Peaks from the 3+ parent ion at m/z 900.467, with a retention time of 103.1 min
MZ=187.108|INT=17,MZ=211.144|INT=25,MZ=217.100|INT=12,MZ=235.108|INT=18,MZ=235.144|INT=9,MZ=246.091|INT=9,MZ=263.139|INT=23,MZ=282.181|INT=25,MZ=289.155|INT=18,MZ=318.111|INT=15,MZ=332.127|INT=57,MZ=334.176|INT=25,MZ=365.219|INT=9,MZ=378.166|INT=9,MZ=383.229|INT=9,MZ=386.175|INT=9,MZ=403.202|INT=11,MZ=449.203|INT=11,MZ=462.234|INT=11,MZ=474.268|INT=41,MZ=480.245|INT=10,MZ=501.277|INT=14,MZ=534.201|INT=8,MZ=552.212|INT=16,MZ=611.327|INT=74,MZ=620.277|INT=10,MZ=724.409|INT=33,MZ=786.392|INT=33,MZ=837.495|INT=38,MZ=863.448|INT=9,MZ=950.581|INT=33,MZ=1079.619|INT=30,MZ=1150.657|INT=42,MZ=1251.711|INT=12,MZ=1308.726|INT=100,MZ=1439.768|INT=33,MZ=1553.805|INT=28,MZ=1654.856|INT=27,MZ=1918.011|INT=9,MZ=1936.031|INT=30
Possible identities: {"LCDVYAVPLATNMGTAEILIHGLER": "99%"}
Mods: none; Calculated monoisotopic mass: 2698.3822 Da; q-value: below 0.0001; From protein: Methylglyoxal synthase (mgsA, A0A0B6AWI0); Location: 97-121; Order taken from the database: L1-C2, V4-V7, P8-L9, G22-R25
Assignments:
* 474.27 = y4+
* 611.33 = y5+
* 724.41 = y6+
* 837.50 = y7+
* 950.58 = y8+
* 1079.62 = y9+
* 1150.66 = y10+
* 1251.71 = y11+
* 1308.73 = y12+
* 1439.77 = y13+
* 1553.81 = y14+
* 1654.86 = y15+
* 863.45 = y16++
* 1936.03 = y18+
* 217.10 = b2+
* 332.13 = b3+
* 1918.01 = y18-H2O+
* 211.14 = PL internal
* 235.11 = YA internal
* 235.14 = VY-CO internal
* 246.09 = NM internal
* 263.14 = VY internal
* 282.18 = PLA internal
* 318.11 = CDV internal
* 334.18 = VYA internal
* 378.17 = DVY internal
* 383.23 = PLAT internal
* 449.20 = DVYA internal

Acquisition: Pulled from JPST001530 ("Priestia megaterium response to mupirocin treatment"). Sample source (organism): Priestia megaterium NBRC 15308 = ATCC 14581. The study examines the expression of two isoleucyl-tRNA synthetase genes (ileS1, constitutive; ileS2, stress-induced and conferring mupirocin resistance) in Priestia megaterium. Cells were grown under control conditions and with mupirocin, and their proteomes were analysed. Sample conditions: strain: NBRC 15308 (ATCC 14581). The digestion used trypsin. Which instrument? Q Exactive.